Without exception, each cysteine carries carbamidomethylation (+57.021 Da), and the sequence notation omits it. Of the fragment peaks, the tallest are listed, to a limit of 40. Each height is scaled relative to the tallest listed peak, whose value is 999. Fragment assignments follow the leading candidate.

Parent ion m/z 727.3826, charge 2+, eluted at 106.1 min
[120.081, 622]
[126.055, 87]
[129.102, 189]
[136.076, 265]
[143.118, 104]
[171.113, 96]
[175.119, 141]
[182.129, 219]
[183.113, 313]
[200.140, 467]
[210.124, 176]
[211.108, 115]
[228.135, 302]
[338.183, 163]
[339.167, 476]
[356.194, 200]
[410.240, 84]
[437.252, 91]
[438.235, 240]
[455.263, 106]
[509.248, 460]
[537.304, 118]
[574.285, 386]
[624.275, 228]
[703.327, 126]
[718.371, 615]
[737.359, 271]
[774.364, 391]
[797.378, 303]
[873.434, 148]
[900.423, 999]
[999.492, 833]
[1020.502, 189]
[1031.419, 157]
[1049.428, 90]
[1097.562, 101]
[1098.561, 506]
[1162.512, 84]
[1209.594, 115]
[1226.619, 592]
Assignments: 900.423 [y7], 999.492 [y8], 718.371 [p-H2O(2+)], 1226.619 [y10], 1098.561 [y9], 339.167 [b3-NH3], 200.140 [a2], 509.248 [y4], 228.135 [b2], 737.359 [y6], 136.076 [immonium Y], 438.235 [b4-NH3], 624.275 [y5], 356.194 [b3], 210.124 [b2-H2O], 338.183 [b3-H2O], 175.119 [y1], 537.304 [b5-NH3], 211.108 [b2-NH3], 1209.594 [y10-NH3], 455.263 [b4], 437.252 [b4-H2O]
Call: QVQVVYIDYGNR
Estimated confidence: 99%
Modified residues: none
Mass error: +10.0 ppm
Share of listed intensity explained: 67%
Cleavages seen: 8 of 11
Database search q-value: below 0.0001
Precursor neutral mass: 1452.751 Da
Order taken from the database: Q1-V2, Y9-N11
Further peaks fit a co-eluting peptide: VASTETDDETIFVAEPDNTK [z=3] - 171.113 [b2], 574.285 [y5], 703.327 [y6], 774.364 [y7], 873.434 [y8], 1020.502 [y9], 1049.428 [b10], 1162.512 [b11]

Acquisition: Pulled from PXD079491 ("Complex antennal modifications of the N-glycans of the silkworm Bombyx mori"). The sample material stems from Bombyx mori. Experimental condition: extract: HILIC glycopeptide enrichment, trypsin in-solution digest. Protease: trypsin. Tandem mass spectra were obtained on Q Exactive HF by means of HCD fragmentation.